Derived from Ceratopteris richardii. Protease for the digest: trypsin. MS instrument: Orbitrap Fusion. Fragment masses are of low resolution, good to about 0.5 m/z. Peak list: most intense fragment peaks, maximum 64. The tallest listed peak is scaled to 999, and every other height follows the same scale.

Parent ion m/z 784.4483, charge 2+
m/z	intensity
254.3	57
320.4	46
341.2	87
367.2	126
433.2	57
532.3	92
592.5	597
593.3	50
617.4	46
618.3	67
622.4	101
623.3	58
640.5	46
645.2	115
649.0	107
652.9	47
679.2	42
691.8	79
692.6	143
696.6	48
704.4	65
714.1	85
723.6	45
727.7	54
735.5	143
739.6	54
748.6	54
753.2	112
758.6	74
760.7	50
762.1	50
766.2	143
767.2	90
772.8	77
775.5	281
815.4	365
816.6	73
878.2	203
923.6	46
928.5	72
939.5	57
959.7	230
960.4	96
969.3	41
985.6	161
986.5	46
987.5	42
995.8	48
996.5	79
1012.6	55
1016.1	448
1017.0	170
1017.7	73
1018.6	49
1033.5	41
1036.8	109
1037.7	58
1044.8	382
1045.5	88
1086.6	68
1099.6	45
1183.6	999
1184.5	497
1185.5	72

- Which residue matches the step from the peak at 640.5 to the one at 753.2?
  Measured gap 112.7 versus residue mass 113.1: a match to leucine or isoleucine (L/I).

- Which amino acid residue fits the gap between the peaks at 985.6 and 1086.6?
  Observed difference: 101.0. Matching residue: threonine (T). Residue mass: 101.0.

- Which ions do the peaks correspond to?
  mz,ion
532.3,y5+
645.2,y6+ +I
758.6,y7+ +I
815.4,y8+ +G
928.5,y9+ +L
985.6,y10+ +G
1086.6,y11+ +T
1183.6,y12+ +P
592.5,y12++
649.0,y13++ +L
692.6,y14++ +S
640.5,b7+
753.2,b8+ +L
923.6,b10+ +GI
1036.8,b11+ +I
254.3,b3-H2O+
367.2,b4-H2O+
622.4,b7-H2O+
735.5,b8-H2O+
775.5,prec-H2O++
816.6,y8+ M+1
986.5,y10+ M+1
1037.7,b11+ M+1
1184.5,y12+ M+1

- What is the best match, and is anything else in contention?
  1. ALSLPTGLGIIC[+57.0215]AGPK [confident]

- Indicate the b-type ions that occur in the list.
  b7, b8, b10 and b11.

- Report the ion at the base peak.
  m/z 1183.6: y12+, the last 12 residues (PTGLGIICAGPK), charge 1+.